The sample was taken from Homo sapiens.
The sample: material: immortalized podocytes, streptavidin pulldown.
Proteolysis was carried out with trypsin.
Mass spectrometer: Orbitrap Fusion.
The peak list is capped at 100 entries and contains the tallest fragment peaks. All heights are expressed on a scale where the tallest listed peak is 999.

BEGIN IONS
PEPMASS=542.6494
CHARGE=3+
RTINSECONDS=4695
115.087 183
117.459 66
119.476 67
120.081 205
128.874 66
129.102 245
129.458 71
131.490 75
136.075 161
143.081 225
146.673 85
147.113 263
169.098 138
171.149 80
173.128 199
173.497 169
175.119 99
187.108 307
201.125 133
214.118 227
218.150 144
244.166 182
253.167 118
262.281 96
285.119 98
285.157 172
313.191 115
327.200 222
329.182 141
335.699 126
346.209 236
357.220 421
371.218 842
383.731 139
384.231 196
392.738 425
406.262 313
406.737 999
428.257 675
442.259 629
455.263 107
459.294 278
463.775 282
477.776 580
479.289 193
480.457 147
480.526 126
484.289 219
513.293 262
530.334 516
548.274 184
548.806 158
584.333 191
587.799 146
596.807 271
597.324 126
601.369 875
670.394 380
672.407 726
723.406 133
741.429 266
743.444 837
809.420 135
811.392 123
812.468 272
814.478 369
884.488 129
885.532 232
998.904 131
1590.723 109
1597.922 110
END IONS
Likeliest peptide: LRVDK[+58.0055]AAAAAAALQAK
Confidence: 75%
Interpreted peaks:
| m/z | ion |
|---|---|
| 115.087 | internal-AA-28 |
| 129.102 | y1-18 |
| 143.081 | internal-AA |
| 147.113 | y1 |
| 201.125 | y2-17 |
| 214.118 | internal-AAA |
| 218.150 | y2 |
| 253.167 | b2-17 |
| 285.157 | internal-AAAA |
| 313.191 | internal-ALQ |
| 329.182 | y3-17 |
| 335.699 | b5^2 |
| 346.209 | y3 |
| 371.218 | b6^2 |
| 406.737 | b7^2 |
| 442.259 | b8^2 |
| 459.294 | y4 |
| 477.776 | b9^2 |
| 484.289 | b4 |
| 513.293 | b10^2 |
| 530.334 | y5 |
| 548.806 | b11^2 |
| 584.333 | b12^2 |
| 601.369 | y6 |
| 670.394 | b5 |
| 672.407 | y7 |
| 723.406 | b6-18 |
| 741.429 | b6 |
| 743.444 | y8 |
| 812.468 | b7 |
| 814.478 | y9 |
| 885.532 | y10 |